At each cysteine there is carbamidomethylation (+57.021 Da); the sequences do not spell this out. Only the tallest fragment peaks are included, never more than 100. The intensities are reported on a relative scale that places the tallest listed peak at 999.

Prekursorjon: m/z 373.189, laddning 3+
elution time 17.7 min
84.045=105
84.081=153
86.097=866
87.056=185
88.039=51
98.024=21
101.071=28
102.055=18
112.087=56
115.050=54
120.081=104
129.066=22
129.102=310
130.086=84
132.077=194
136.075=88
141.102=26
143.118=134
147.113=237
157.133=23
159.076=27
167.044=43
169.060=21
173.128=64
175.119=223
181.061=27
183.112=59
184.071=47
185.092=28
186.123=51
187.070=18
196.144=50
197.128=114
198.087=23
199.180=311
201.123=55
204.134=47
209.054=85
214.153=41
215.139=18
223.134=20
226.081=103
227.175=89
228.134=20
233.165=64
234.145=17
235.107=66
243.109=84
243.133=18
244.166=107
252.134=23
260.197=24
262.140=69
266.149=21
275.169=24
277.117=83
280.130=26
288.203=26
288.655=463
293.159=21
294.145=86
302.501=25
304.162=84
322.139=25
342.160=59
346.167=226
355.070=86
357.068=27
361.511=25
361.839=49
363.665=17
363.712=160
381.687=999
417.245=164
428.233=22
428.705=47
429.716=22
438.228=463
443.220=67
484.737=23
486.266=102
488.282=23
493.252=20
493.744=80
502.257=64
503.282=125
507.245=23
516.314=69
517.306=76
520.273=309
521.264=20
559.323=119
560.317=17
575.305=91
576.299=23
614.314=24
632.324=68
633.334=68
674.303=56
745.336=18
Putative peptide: NQLADMNRR
Estimated confidence: 0.99
Chemical formula: C43H76N18O15S; Bond coverage: 7 of 8; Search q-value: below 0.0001; Source protein: Paramyosin (100114679, A0A7M7H8N9); Protein positions: 442-450; Protein's organism: Nasonia vitripennis; Measured neutral mass: 1116.545 Da; Stretches of unproven order: N7-R8
Assignments:
m/z 84.05: Imm-Q-NH3
m/z 86.10: Imm-L/I
m/z 87.06: a1
m/z 88.04: Imm-D
m/z 101.07: Imm-Q
m/z 112.09: Imm-R-NH3
m/z 159.08: internal AD-CO
m/z 175.12: y1
m/z 187.07: internal AD
m/z 223.13: y3²⁺
m/z 226.08: b2-NH3
m/z 243.11: b2
m/z 288.66: y4²⁺
m/z 346.17: y5²⁺
m/z 381.69: y6²⁺
m/z 428.23: y3-NH3
m/z 429.72: y7-NH3²⁺
m/z 438.23: y7²⁺
m/z 493.25: y8-H2O²⁺
m/z 493.74: y8-NH3²⁺
m/z 502.26: y8²⁺
m/z 576.30: y4
m/z 674.30: y5-NH3
m/z 745.34: y6-NH3

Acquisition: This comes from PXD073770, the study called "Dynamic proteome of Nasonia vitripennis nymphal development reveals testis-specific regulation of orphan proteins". The sample was taken from Nasonia vitripennis. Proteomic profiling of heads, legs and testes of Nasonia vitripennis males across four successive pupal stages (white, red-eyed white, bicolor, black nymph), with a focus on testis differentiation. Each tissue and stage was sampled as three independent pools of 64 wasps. Protein digestion was performed with trypsin. Data acquired on Q Exactive HF.